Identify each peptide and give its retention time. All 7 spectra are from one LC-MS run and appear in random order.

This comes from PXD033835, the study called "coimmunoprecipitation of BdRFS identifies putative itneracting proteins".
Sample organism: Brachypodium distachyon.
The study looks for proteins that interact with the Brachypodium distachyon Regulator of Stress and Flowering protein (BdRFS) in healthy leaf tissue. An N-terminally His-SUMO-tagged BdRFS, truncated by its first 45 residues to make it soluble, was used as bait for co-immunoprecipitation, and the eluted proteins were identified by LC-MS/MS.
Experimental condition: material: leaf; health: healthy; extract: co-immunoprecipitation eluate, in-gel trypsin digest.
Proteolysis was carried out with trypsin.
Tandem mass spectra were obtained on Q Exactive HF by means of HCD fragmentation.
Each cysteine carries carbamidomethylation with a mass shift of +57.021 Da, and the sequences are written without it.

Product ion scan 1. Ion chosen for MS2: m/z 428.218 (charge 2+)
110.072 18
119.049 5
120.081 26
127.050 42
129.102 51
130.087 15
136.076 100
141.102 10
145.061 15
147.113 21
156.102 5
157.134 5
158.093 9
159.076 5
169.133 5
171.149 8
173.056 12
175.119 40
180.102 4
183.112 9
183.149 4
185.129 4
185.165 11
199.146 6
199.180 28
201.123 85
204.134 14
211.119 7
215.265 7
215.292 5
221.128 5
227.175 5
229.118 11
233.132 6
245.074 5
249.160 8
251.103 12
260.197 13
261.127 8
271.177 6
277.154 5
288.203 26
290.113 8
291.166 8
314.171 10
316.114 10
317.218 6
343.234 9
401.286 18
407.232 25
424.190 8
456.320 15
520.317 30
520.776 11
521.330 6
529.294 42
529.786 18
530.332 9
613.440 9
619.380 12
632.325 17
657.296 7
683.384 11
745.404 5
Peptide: GDYLM[Oxidation]IK
Posterior probability: 0.99
Explained peaks:
- 147.113: y1
- 260.197: y2
- 407.232: y3
- 520.317: y4
- 683.384: y5
- 173.056: b2
- 129.102: y1-H2O
- 130.087: y1-NH3
- 343.234: y3-CH4SO
- 456.320: y4-CH4SO
- 619.380: y5-CH4SO
- 145.061: a2
- 424.190: internal-YLM[Oxidation]
- 136.076: imm Y
Retention time: 10.9 min

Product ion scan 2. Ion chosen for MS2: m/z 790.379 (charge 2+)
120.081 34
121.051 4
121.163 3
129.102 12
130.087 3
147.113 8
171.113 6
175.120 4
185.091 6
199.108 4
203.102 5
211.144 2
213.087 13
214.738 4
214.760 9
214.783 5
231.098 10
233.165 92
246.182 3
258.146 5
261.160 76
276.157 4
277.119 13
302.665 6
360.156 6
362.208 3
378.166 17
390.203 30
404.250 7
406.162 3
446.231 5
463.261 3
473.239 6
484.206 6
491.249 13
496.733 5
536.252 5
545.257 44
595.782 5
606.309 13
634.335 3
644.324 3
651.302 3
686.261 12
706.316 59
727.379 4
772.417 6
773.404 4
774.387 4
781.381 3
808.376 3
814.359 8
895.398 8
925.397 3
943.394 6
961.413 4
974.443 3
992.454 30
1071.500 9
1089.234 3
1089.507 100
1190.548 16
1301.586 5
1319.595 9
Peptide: LFETPPSSDSDKEK
Posterior probability: 0.99
Explained peaks:
- 147.113: y1
- 276.157: y2
- 404.250: y3
- 606.309: y5
- 808.376: y7
- 895.398: y8
- 992.454: y9
- 496.733: y9 2+
- 1089.507: y10
- 545.257: y10 2+
- 1190.548: y11
- 595.782: y11 2+
- 1319.595: y12
- 261.160: b2
- 390.203: b3
- 491.249: b4
- 974.443: b9
- 129.102: y1-H2O
- 130.087: y1-NH3
- 258.146: y2-H2O
- 1071.500: y10-H2O
- 536.252: y10-H2O 2+
- 1301.586: y12-H2O
- 651.302: y12-H2O 2+
- 473.239: b4-H2O
- 233.165: a2
- 362.208: a3
- 171.113: internal-TP-CO
- 185.091: internal-PS
- 199.108: internal-TP
- 203.102: internal-ET-CO
- 213.087: internal-ET-H2O
- 231.098: internal-ET
- 277.119: internal-FE
- 360.156: internal-FET-H2O
- 378.166: internal-FET
- 484.206: internal-PPSSD
- 120.081: imm F
Retention time: 7.9 min

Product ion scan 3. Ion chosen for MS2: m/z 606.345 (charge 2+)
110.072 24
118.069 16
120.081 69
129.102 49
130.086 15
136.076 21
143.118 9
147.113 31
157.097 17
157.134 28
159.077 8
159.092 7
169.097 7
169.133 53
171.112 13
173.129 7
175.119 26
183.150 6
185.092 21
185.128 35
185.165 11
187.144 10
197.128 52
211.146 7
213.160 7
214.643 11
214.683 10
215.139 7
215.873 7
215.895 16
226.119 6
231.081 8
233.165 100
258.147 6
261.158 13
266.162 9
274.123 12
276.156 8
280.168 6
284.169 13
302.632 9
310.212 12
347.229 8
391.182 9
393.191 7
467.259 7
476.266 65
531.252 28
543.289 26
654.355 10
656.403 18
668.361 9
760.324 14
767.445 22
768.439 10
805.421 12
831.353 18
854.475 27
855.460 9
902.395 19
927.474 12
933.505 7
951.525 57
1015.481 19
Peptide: FIPSLEQLHK
Posterior probability: 0.99
Explained peaks:
- 147.113: y1
- 284.169: y2
- 654.355: y5
- 767.445: y6
- 854.475: y7
- 951.525: y8
- 476.266: y8 2+
- 261.158: b2
- 129.102: y1-H2O
- 130.086: y1-NH3
- 266.162: y2-H2O
- 933.505: y8-H2O
- 467.259: y8-H2O 2+
- 233.165: a2
- 668.361: internal-PSLEQL
- 110.072: imm H
- 120.081: imm F
Retention time: 18.0 min

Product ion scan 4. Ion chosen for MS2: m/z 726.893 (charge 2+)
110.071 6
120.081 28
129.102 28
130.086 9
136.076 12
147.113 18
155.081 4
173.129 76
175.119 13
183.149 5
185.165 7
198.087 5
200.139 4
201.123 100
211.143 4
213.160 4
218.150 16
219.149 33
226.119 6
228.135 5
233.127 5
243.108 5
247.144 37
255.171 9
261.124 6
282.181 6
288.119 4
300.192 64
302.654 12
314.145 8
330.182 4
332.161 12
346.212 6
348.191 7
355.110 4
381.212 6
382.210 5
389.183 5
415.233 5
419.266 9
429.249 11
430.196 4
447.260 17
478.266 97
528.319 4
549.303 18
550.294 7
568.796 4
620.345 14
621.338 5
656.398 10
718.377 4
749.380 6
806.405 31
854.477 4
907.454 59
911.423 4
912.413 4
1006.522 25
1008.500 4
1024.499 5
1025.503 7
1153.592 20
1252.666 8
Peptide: SIVFVTGEAAPYAK
Posterior probability: 0.99
Explained peaks:
- 147.113: y1
- 218.150: y2
- 381.212: y3
- 478.266: y4
- 549.303: y5
- 620.345: y6
- 749.380: y7
- 806.405: y8
- 907.454: y9
- 1006.522: y10
- 1153.592: y11
- 1252.666: y12
- 201.123: b2
- 300.192: b3
- 447.260: b4
- 129.102: y1-H2O
- 130.086: y1-NH3
- 200.139: y2-H2O
- 282.181: b3-H2O
- 429.249: b4-H2O
- 528.319: b5-H2O
- 173.129: a2
- 419.266: a4
- 718.377: parent-NH3 2+
- 185.165: internal-IV-CO
- 213.160: internal-IV
- 219.149: internal-VF-CO
- 233.127: internal-PY-CO
- 247.144: internal-VF
- 261.124: internal-PY
- 288.119: internal-TGE
- 330.182: internal-FVT-H2O
- 332.161: internal-APY
- 346.212: internal-VFV
- 348.191: internal-FVT
- 120.081: imm F
- 136.076: imm Y
Retention time: 21.5 min

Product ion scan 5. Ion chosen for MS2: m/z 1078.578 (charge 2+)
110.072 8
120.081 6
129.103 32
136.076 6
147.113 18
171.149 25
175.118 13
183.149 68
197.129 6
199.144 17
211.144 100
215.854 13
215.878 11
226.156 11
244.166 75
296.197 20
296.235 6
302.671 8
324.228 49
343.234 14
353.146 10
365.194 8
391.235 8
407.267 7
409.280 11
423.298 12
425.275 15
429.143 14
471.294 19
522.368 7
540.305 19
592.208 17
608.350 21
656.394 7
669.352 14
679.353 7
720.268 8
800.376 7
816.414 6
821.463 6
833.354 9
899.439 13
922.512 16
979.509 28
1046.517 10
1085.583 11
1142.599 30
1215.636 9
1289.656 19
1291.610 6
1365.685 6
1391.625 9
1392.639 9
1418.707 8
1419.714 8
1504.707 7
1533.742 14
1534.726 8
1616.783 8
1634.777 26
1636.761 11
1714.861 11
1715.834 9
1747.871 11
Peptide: VVPIITDEFGYTNVHQVPK
Posterior probability: 0.99
Explained peaks:
- 147.113: y1
- 244.166: y2
- 343.234: y3
- 471.294: y4
- 608.350: y5
- 821.463: y7
- 922.512: y8
- 1085.583: y9
- 1142.599: y10
- 1289.656: y11
- 1418.707: y12
- 1533.742: y13
- 1634.777: y14
- 1747.871: y15
- 979.509: y17 2+
- 199.144: b2
- 296.197: b3
- 409.280: b4
- 522.368: b5
- 129.103: y1-H2O
- 226.156: y2-H2O
- 1616.783: y14-H2O
- 171.149: a2
- 183.149: internal-PI-CO
- 197.129: internal-VP
- 211.144: internal-PI
- 324.228: internal-PII
- 365.194: internal-VHQ
- 423.298: internal-VPII
- 425.275: internal-PIIT
- 540.305: internal-PIITD
- 110.072: imm H
- 120.081: imm F
- 136.076: imm Y
- 1419.714: y12 M+1
Retention time: 23.7 min

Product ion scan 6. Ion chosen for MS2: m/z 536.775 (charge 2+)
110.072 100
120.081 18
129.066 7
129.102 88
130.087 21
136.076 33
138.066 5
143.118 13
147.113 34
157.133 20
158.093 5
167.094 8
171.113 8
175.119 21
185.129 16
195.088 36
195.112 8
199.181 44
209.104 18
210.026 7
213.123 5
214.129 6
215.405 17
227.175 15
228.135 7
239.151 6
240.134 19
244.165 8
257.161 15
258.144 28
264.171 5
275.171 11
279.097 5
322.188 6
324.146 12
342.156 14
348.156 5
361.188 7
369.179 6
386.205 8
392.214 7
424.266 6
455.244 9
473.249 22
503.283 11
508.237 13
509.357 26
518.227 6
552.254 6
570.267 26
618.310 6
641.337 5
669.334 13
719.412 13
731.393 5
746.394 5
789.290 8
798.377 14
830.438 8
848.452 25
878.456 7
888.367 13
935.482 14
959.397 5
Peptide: HGFIDVEQK
Posterior probability: 0.99
Explained peaks:
- 147.113: y1
- 275.171: y2
- 503.283: y4
- 618.310: y5
- 731.393: y6
- 878.456: y7
- 935.482: y8
- 195.088: b2
- 342.156: b3
- 455.244: b4
- 570.267: b5
- 669.334: b6
- 798.377: b7
- 129.102: y1-H2O
- 130.087: y1-NH3
- 257.161: y2-H2O
- 258.144: y2-NH3
- 386.205: y3-H2O
- 324.146: b3-H2O
- 552.254: b5-H2O
- 167.094: a2
- 641.337: a6
- 110.072: imm H
- 120.081: imm F
Retention time: 8.2 min

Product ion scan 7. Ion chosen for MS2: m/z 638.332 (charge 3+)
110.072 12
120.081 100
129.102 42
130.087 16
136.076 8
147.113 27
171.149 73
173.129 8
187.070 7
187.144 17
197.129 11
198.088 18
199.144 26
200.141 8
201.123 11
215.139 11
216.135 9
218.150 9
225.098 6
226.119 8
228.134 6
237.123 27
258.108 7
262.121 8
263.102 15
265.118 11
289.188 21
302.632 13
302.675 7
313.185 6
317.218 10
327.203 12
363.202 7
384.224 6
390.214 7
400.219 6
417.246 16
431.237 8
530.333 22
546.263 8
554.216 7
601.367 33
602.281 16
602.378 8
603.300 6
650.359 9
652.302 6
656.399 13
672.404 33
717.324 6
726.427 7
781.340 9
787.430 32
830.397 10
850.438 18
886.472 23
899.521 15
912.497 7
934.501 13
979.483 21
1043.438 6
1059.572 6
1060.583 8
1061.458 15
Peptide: VVQVHSAEEFDAALQAAK
Posterior probability: 0.99
Explained peaks:
- 147.113: y1
- 218.150: y2
- 289.188: y3
- 417.246: y4
- 530.333: y5
- 601.367: y6
- 672.404: y7
- 787.430: y8
- 934.501: y9
- 199.144: b2
- 327.203: b3
- 650.359: b6
- 850.438: b8
- 979.483: b9
- 129.102: y1-H2O
- 130.087: y1-NH3
- 200.141: y2-H2O
- 201.123: y2-NH3
- 400.219: y4-NH3
- 171.149: a2
- 187.070: internal-DA
- 225.098: internal-HS
- 228.134: internal-VQ
- 258.108: internal-DAA
- 263.102: internal-FD
- 313.185: internal-ALQ
- 384.224: internal-AALQ
- 110.072: imm H
- 120.081: imm F
Retention time: 19.8 min